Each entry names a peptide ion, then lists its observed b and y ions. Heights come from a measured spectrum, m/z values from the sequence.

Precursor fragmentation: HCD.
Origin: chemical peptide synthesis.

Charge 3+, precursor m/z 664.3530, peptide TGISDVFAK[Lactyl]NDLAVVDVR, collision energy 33
159.08	9	b2
175.12	20	y1
272.16	14	b3
274.19	100	y2
359.19	4	b4
386.24	2	y7++
389.21	16	y3
474.22	7	b5
488.28	28	y4
573.29	10	b6
587.35	46	y5
600.83	1	y10++
658.39	79	y6
720.36	9	b7
771.47	23	y7
791.39	8	b8
886.50	16	y8
991.51	6	b9
1000.54	25	y9
1200.66	7	y10
1220.58	10	b11
1271.70	2	y11

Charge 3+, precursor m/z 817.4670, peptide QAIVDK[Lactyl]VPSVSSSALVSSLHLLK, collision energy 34
147.11	29	y1
187.14	41	y3++
200.10	58	b2
260.20	20	y2
313.19	84	b3
364.20	5	b6++
373.28	16	y3
412.26	17	b4
510.34	35	y4
527.28	13	b5
623.42	7	y5
710.46	23	y6
720.92	5	y14++
727.40	31	b6
797.49	98	y7
812.97	51	y16++
826.47	51	b7
827.46	28	b16++
862.50	15	y17++
896.56	91	y8
1009.64	68	y9
1080.68	31	y10
1109.62	9	b10
1167.71	35	y11
1196.65	7	b11
1254.74	46	y12
1341.77	74	y13
1440.84	14	y14
1527.87	9	y15
1624.93	100	y16

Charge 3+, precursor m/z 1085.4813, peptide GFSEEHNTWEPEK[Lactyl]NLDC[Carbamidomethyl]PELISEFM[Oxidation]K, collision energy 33
147.11	12	y1
292.13	6	b3
294.15	22	y2
441.22	23	y3
570.26	13	y4
657.29	77	y5
687.27	23	b6
770.38	25	y6
801.32	26	b7
883.46	12	y7
902.36	30	b8
935.92	6	b15++
1088.44	34	b9
1109.55	58	y9
1217.49	100	b10
1443.58	17	b12